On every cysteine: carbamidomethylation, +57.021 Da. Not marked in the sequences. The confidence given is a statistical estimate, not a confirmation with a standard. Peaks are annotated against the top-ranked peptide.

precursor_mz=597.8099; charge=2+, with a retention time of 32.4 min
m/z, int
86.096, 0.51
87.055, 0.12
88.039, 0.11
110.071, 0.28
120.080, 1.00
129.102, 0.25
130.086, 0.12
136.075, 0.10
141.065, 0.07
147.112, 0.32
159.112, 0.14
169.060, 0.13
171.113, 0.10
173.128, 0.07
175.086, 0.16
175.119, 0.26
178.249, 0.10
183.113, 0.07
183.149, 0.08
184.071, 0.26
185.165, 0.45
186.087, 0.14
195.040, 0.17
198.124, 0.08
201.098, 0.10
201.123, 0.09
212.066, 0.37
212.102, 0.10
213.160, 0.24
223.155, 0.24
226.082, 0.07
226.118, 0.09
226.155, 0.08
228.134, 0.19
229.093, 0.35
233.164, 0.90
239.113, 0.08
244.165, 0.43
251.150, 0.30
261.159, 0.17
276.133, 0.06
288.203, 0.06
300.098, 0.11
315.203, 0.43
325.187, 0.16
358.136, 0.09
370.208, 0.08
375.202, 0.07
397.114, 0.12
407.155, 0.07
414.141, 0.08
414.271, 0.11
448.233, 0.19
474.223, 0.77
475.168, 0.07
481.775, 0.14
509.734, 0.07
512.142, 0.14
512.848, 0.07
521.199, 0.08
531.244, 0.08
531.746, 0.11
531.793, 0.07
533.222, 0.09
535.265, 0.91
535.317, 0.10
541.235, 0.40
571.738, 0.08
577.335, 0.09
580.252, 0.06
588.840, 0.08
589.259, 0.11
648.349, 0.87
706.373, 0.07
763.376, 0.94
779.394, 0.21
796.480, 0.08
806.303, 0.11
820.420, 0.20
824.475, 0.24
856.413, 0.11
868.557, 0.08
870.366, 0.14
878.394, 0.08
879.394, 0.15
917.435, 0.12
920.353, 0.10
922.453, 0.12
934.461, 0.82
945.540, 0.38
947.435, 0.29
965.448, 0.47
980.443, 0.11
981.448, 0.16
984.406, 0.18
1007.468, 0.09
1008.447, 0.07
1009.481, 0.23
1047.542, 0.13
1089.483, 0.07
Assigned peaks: 147.112 (y1+) | 244.165 (y2+) | 315.203 (y3+) | 414.271 (y4+) | 577.335 (y5+) | 706.373 (y6+) | 820.420 (y7+) | 934.461 (y8+) | 1047.542 (y9+) | 261.159 (b2+) | 375.202 (b3+) | 129.102 (y1-H2O+) | 130.086 (y1-NH3+) | 226.155 (y2-H2O+) | 917.435 (y8-NH3+) | 233.164 (a2+) | 358.136 (int. NNE) | 407.155 (int. NEY) | 521.199 (int. NNEY) | 86.096 (Imm-L/I) | 87.055 (Imm-N) | 120.080 (Imm-F) | 136.075 (Imm-Y)
Sequence: FLNNEYVAPK, 0.99
PTMs: none
Formula: C56H83N13O16
Calculated mass: 1193.6081 Da
Bond coverage: 9 of 9
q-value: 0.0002
Measured neutral mass: 1193.605 Da

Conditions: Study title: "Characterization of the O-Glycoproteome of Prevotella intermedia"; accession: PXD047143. The biological material was derived from Prevotella intermedia ATCC 25611 = DSM 20706. Conditions of this sample: strain: ATCC 25611. For digestion, trypsin was used. Data acquired on Orbitrap Fusion Lumos.